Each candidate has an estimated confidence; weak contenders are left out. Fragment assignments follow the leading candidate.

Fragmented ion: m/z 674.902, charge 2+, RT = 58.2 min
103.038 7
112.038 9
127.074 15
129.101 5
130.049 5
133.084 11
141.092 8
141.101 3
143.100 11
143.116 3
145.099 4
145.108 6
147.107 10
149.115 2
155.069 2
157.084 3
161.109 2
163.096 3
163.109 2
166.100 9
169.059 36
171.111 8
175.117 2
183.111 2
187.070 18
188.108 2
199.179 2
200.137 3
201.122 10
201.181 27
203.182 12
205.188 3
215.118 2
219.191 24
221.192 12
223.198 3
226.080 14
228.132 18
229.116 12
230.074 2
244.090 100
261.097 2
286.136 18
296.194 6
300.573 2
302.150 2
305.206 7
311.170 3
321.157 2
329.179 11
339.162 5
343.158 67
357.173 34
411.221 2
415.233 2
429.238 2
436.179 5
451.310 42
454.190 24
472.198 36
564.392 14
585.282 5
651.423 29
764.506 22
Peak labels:
y1 +K(+304.21)	451.310
y2 +L	564.392
y3 +S	651.423
y4 +L	764.506
b1 +(+42.01)-S	130.049
b2 +G	187.070
b3 +G	244.090
b4 +L	357.173
b5 +D	472.198
b6 +I	585.282
b2-H2O	169.059
b3-H2O	226.080
b4-H2O	339.162
b5-H2O	454.190
a4	329.179
int. GL-CO	143.116
int. GL	171.111
int. LS-H2O	183.111
int. LS	201.122
int. GGL	228.132
int. LD	229.116
int. GLD	286.136
int. GGLD	343.158
Best candidate: (+42.01)-SGGLDILSLK(+304.21), 0.99
Modifications: acetylation on the N-terminus and an iTRAQ 8-plex tag on K10; Cleavages seen: 9 of 9; Precursor neutral mass: 1347.789 Da

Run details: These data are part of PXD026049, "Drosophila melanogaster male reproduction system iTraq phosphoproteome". The biological source of the sample is Drosophila melanogaster. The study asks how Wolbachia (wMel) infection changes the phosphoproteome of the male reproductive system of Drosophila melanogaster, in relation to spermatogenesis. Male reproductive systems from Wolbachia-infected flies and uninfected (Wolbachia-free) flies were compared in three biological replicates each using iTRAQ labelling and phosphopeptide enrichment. The sample: material: male reproductive system (testis, accessory gland, ejaculatory duct, ejaculatory bulb); extract: TiO2 phosphopeptide enrichment; mixed conditions: Wolbachia wMel-infected and uninfected males, 3 replicates each. The protease here was trypsin. Which instrument and fragmentation? Q Exactive HF and HCD.